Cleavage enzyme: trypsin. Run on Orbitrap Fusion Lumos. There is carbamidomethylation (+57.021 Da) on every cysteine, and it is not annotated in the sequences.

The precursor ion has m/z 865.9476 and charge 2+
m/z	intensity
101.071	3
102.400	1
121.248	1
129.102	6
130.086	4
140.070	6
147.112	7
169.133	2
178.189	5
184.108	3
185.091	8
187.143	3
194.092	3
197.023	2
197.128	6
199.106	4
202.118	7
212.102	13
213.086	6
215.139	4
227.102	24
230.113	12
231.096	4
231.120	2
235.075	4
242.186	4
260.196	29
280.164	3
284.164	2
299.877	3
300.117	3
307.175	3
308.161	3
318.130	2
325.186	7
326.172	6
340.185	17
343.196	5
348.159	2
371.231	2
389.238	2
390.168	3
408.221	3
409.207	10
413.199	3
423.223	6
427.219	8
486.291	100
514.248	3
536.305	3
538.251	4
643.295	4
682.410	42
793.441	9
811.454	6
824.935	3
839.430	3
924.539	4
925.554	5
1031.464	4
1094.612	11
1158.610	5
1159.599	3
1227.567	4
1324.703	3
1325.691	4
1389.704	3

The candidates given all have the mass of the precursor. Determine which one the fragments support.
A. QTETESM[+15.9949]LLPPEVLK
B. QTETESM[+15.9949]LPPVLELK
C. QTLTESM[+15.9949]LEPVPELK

(C)
Matches among the b and y ions: 4 for A, 4 for B and 10 for C.

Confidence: 0.99
Fragment annotation:
101.071	a1
129.102	y1-H2O
130.086	y1-NH3
147.112	y1
169.133	internal-PV-CO
187.143	internal-TL-CO
197.128	internal-PV
199.106	internal-EP-CO
202.118	a2
212.102	b2-H2O
213.086	b2-NH3
215.139	internal-TL
227.102	internal-EP
230.113	b2
231.096	internal-TE
235.075	internal-SM[+15.9949]
242.186	y2-H2O
260.196	y2
300.117	internal-TES-H2O
318.130	internal-TES
325.186	b3-H2O
326.172	b3-NH3
340.185	internal-LEP
343.196	b3
348.159	internal-SM[+15.9949]L
371.231	y3-H2O
389.238	y3
390.168	internal-M[+15.9949]LE
423.223	internal-EPVP
427.219	b4-NH3
486.291	y4
536.305	internal-PVPEL
643.295	b6-NH3
682.410	y6
793.441	y7-H2O
811.454	y7
924.539	y8
1031.464	b9-H2O
1094.612	y10-CH4SO
1158.610	y10
1324.703	y12-CH4SO